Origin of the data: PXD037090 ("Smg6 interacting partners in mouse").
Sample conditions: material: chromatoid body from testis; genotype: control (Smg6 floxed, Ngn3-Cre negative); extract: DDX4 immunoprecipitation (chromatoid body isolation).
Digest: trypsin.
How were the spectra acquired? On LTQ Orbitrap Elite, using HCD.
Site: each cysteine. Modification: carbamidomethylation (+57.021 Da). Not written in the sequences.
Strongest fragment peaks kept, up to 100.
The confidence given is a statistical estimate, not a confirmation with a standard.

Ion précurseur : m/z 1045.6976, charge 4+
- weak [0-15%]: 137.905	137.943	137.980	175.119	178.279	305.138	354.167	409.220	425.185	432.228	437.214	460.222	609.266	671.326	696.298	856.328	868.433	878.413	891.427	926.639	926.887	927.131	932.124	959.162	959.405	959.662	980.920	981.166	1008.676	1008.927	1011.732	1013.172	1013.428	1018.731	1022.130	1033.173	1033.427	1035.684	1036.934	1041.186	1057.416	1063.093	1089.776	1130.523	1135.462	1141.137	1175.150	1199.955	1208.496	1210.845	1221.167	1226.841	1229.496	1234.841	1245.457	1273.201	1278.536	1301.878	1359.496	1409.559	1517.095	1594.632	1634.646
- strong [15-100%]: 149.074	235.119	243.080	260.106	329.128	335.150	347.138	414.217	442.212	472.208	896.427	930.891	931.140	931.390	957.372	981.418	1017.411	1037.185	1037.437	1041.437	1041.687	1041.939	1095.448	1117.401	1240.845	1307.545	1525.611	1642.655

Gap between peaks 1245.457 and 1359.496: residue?
The gap comes to 114.039. The residue that fits is asparagine (N), residue mass 114.043.

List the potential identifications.
1) MQSLPTTHPHPHSSSRPQSHTSNQCNQCTCSHHCR (99%)

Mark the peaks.
175.119 y1
235.119 internal-HP
243.080 b2-NH3
260.106 b2
305.138 y4++
329.128 b3-H2O
335.150 y2
347.138 b3
432.228 a4
437.214 internal-PTTH
442.212 b4-H2O
460.222 b4
472.208 y3
609.266 y4
671.326 internal-PTTHPH
696.298 y5
856.328 y6
868.433 a8
878.413 b8-H2O
891.427 b16++
896.427 b8
957.372 y7
959.162 y32++++
959.405 y32++++ iso1
959.662 y32++++ iso2
980.920 y33++++
981.166 y33++++ iso1
981.418 y33++++ iso2
1017.411 y25+++
1041.186 precursor-H2O++++
1041.437 precursor-NH3++++
1041.687 precursor-NH3++++ iso1
1041.939 precursor-NH3++++ iso2
1063.093 y26+++
1095.448 y27+++
1117.401 y8
1130.523 b10
1141.137 y28+++
1199.955 y19++
1208.496 y30+++
1240.845 y31+++
1245.457 y9
1278.536 y32+++
1307.545 y33+++
1359.496 y10
1517.095 y25-NH3++
1525.611 y25++
1642.655 y27++